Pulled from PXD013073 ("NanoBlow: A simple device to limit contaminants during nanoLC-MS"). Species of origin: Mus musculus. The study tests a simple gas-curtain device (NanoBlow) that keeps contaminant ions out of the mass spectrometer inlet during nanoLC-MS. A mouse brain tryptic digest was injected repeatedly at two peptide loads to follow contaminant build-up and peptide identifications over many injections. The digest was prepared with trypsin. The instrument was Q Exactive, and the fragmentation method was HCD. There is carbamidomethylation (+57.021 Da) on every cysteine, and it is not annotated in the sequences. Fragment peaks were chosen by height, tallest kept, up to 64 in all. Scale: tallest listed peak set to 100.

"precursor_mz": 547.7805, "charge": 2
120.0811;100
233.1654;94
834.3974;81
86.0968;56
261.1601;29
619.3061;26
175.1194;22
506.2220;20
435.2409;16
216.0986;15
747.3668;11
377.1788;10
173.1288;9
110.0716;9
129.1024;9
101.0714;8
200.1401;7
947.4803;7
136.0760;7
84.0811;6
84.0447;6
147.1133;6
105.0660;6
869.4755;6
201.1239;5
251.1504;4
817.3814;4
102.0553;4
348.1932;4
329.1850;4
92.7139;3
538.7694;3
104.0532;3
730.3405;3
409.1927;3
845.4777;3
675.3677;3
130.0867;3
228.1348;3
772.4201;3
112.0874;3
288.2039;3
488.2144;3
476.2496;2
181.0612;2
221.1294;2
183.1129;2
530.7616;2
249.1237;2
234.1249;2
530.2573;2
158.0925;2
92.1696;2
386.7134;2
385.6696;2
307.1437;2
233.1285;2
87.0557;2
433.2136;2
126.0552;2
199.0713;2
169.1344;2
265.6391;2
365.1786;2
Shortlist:
- FLSQIESDR (99%)
Molecular formula: C47H75N13O17 | Cleavages seen: 7 of 8 | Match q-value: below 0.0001
Annotation:
mz,ion
84.0447,immonium E-H2O
86.0968,immonium L/I
101.0714,immonium Q
102.0553,immonium E
112.0874,immonium R-NH3
120.0811,immonium F
158.0925,y1-NH3
173.1288,int. LS-CO
175.1194,y1
183.1129,int. LS-H2O
201.1239,int. LS
216.0986,int. SQ
233.1654,a2
261.1601,b2
329.1850,int. LSQ
348.1932,b3
365.1786,y6-H2O(2+)
377.1788,y3
409.1927,y7-NH3(2+)
476.2496,b4
488.2144,y4-H2O
506.2220,y4
538.7694,parent-H2O(2+)
619.3061,y5
730.3405,y6-NH3
747.3668,y6
834.3974,y7
947.4803,y8